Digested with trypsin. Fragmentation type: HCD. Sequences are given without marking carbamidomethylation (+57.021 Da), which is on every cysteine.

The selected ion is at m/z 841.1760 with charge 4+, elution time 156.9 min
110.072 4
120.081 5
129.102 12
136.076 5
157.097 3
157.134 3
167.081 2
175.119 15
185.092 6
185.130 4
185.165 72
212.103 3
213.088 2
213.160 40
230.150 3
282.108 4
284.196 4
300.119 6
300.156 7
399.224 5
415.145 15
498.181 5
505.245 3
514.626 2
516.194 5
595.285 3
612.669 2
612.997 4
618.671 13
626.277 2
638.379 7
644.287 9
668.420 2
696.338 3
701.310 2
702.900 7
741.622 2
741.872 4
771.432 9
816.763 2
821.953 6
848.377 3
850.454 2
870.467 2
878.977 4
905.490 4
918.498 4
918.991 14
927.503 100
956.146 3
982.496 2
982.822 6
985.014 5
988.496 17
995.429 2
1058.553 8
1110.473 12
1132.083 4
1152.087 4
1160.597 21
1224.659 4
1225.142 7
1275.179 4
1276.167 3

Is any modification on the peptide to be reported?
Modifications to report: none.

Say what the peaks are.
110.072,H immonium
120.081,F immonium
136.076,Y immonium
157.097,internal PS-CO
157.134,internal LA-CO
167.081,internal PS-H2O
175.119,y1
185.092,internal PS
185.130,internal LA
185.165,a2
212.103,internal PN
213.088,internal DP
213.160,b2
230.150,internal TK
282.108,internal DPS-H2O
284.196,b3
300.119,internal DPS
300.156,internal LAD
399.224,b4
415.145,internal DPSD
514.626,y12³⁺
516.194,internal PSDDT
618.671,y15³⁺
638.379,y10²⁺
644.287,internal PSDDTK
668.420,y5-NH3
702.900,y11²⁺
771.432,y12²⁺
816.763,y20³⁺
821.953,y13²⁺
850.454,y21³⁺
870.467,y14-NH3²⁺
878.977,y14²⁺
918.498,y15-H2O²⁺
918.991,y15-NH3²⁺
927.503,y15²⁺
956.146,y24³⁺
985.014,y16²⁺
988.496,y25³⁺
1058.553,y17²⁺
1132.083,y18²⁺
1152.087,y19-NH3²⁺
1160.597,y19²⁺
1224.659,y20²⁺
1275.179,y21²⁺

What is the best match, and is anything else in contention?
VLADPSDDTKGFFDPNTHENLTYVQLLRR
Confidence: 0.99
Next best: none in contention

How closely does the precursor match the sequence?
With a calculated m/z of 841.1757, the error comes to +0.3 ppm.

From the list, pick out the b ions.
b2, b3 and b4.

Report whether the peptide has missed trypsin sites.
The sequence shows 2: after K10 and R28.